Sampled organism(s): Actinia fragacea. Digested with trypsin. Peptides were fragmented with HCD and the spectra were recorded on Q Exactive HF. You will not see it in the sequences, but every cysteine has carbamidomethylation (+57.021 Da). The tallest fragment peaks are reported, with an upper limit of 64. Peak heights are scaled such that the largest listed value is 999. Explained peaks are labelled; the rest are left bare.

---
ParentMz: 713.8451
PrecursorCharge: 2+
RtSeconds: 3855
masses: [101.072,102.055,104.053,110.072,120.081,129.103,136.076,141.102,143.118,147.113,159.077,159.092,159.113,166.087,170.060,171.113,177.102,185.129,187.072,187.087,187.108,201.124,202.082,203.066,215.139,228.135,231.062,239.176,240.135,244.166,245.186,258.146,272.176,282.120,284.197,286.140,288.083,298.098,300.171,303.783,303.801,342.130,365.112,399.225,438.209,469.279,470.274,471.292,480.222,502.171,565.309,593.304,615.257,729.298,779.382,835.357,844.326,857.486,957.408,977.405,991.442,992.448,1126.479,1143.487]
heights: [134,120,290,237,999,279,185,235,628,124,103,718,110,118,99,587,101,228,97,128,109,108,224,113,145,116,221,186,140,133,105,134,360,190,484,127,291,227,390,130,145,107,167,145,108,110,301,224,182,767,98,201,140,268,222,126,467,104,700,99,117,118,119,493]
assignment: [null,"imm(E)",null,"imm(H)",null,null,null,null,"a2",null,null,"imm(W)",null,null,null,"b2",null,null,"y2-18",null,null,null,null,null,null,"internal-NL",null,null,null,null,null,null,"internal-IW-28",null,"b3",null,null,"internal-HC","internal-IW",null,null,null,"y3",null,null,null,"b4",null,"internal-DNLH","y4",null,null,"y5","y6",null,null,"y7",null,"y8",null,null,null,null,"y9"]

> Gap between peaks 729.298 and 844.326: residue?
With a residue mass of 115.027, aspartate (D) matches the gap of 115.028.

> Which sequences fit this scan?
GIIWLDNLHCEG
Estimated confidence: 99%
Other possibilities: none